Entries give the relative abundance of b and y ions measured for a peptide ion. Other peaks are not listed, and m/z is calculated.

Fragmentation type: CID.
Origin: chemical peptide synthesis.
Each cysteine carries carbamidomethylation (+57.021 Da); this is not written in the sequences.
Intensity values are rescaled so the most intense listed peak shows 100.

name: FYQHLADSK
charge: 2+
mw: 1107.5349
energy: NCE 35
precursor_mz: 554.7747
peaks:
  234.145: 43  # y2
  288.632: 2  # b4^2
  311.139: 8  # b2
  349.172: 6  # y3
  380.692: 1  # b6^2
  399.709: 4  # y7^2
  420.209: 15  # y4
  438.206: 2  # b7^2
  439.198: 5  # b3
  481.241: 17  # y8^2
  533.293: 25  # y5
  576.257: 8  # b4
  670.352: 33  # y6
  689.341: 16  # b5
  760.378: 11  # b6
  798.410: 25  # y7
  875.405: 100  # b7
  961.474: 7  # y8
  962.437: 9  # b8

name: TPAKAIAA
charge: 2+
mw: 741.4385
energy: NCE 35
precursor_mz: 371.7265
peaks:
  161.092: 16  # y2
  199.108: 12  # b2
  199.624: 2  # b4^2
  270.145: 3  # b3
  274.176: 1  # y3
  291.684: 3  # b6^2
  321.203: 100  # y7^2
  327.203: 41  # b7^2
  345.213: 2  # y4
  398.240: 2  # b4
  469.277: 3  # b5
  473.308: 5  # y5
  544.345: 36  # y6
  582.361: 25  # b6
  641.398: 9  # y7
  653.398: 27  # b7

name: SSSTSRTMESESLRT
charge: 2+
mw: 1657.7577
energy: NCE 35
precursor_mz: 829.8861
peaks:
  476.283: 31  # y4
  476.724: 4  # y8^2
  484.211: 4  # b9^2
  605.325: 9  # y5
  606.284: 9  # b6
  635.764: 4  # b12^2
  648.814: 7  # y11^2
  692.357: 62  # y6
  699.338: 4  # y12^2
  707.332: 4  # b7
  742.854: 7  # y13^2
  770.357: 100  # b14^2
  786.370: 18  # y14^2
  821.400: 47  # y7
  838.372: 4  # b8
  952.440: 18  # y8
  967.415: 58  # b9
  1053.488: 29  # y9
  1054.447: 22  # b10
  1183.490: 44  # b11
  1270.522: 7  # b12
  1383.606: 11  # b13

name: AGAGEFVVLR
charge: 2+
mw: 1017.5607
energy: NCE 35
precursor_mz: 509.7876
peaks:
  175.119: 8  # y1
  200.103: 6  # b3
  257.124: 5  # b4
  288.203: 27  # y2
  381.729: 4  # y6^2
  386.167: 24  # b5
  387.271: 56  # y3
  410.240: 3  # y7^2
  445.758: 24  # y8^2
  474.269: 20  # y9^2
  486.340: 59  # y4
  533.235: 16  # b6
  632.304: 23  # b7
  633.408: 100  # y5
  731.372: 15  # b8
  762.451: 21  # y6
  819.472: 35  # y7
  844.456: 11  # b9
  890.509: 10  # y8
  947.531: 2  # y9

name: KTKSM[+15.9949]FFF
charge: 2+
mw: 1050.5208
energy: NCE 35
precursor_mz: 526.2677
peaks:
  166.086: 6  # y1
  230.150: 7  # b2
  296.660: 3  # b5^2
  313.155: 17  # y2
  358.245: 7  # b3
  370.194: 7  # b6^2
  411.696: 51  # y6^2
  443.728: 100  # b7^2
  445.277: 5  # b4
  460.223: 24  # y3
  462.220: 5  # y7^2
  592.312: 11  # b5
  607.258: 2  # y4
  694.291: 5  # y5
  739.381: 21  # b6
  822.385: 13  # y6
  886.449: 16  # b7
  923.433: 31  # y7

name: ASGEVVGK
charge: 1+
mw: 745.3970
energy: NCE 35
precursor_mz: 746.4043
peaks:
  216.098: 5  # b3
  303.203: 98  # y3
  345.140: 18  # b4
  402.271: 63  # y4
  444.209: 98  # b5
  531.314: 5  # y5
  543.277: 100  # b6
  588.335: 36  # y6
  600.299: 21  # b7
  675.367: 11  # y7

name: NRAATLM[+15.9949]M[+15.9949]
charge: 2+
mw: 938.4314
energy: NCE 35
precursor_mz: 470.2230
peaks:
  166.053: 38  # y1
  271.151: 27  # b2
  313.089: 74  # y2
  314.182: 8  # b6^2
  342.188: 10  # b3
  387.700: 10  # b7^2
  413.226: 100  # b4
  426.173: 36  # y3
  514.273: 39  # b5
  527.220: 83  # y4
  598.258: 7  # y5
  627.357: 77  # b6
  669.295: 33  # y6
  774.393: 89  # b7